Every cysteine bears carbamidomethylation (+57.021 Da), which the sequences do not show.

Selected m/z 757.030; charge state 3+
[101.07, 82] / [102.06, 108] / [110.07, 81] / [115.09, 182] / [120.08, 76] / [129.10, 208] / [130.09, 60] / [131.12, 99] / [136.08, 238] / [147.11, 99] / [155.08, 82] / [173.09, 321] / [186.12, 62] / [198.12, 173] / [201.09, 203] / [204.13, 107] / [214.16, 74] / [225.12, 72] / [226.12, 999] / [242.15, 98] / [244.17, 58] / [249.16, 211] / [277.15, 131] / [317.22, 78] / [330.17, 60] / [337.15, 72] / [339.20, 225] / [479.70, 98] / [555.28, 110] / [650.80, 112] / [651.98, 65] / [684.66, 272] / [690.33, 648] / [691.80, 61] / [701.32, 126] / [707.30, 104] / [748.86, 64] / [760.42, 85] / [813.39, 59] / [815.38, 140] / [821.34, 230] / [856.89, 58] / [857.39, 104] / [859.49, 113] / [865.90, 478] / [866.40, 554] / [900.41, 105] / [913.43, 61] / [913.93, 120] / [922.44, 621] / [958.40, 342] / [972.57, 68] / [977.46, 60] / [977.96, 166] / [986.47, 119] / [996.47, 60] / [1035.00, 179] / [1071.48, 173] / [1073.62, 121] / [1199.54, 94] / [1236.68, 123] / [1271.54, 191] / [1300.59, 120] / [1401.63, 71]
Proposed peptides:
- AEPQITDLTTQLHNSRDENS 99%
PTMs: none
Explained intensity: 70%
Bond coverage: 12 of 19
Protein match: Major antigen-like (LOC116302485, A0A6P8ILG1)
Neutral mass: 2268.068 Da
Cleavage: one end was not made by the enzyme
Fragment matches: 101.07 [immonium Q]; 102.06 [immonium E]; 110.07 [immonium H]; 173.09 [a2]; 198.12 [int. PQ-28]; 201.09 [b2]; 214.16 [int. QI-28]; 226.12 [int. PQ]; 242.15 [int. QI]; 330.17 [int. ITD]; 339.20 [int. PQI]; 479.70 [y8^2]; 555.28 [int. PQITD]; 650.80 [y11^2]; 690.33 [y18^3]; 701.32 [y12^2]; 707.30 [y6]; 748.86 [y13-18^2]; 815.38 [y14^2]; 821.34 [y7]; 856.89 [y15-18^2]; 857.39 [y15-17^2]; 865.90 [y15^2]; 866.40 [y15^2 13C]; 913.43 [y16-18^2]; 913.93 [y16-17^2]; 922.44 [y16^2]; 958.40 [y8]; 977.46 [y17-18^2]; 977.96 [y17-17^2]; 986.47 [y17^2]; 1035.00 [y18^2]; 1071.48 [y9]; 1199.54 [y10]; 1300.59 [y11]; 1401.63 [y12]

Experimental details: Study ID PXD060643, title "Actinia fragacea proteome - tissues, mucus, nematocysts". Biological source: Actinia fragacea. Sample conditions: extract: SDT buffer protein extract, trypsin digest. Proteolysis: trypsin. The instrument was Q Exactive HF, and the fragmentation method was HCD.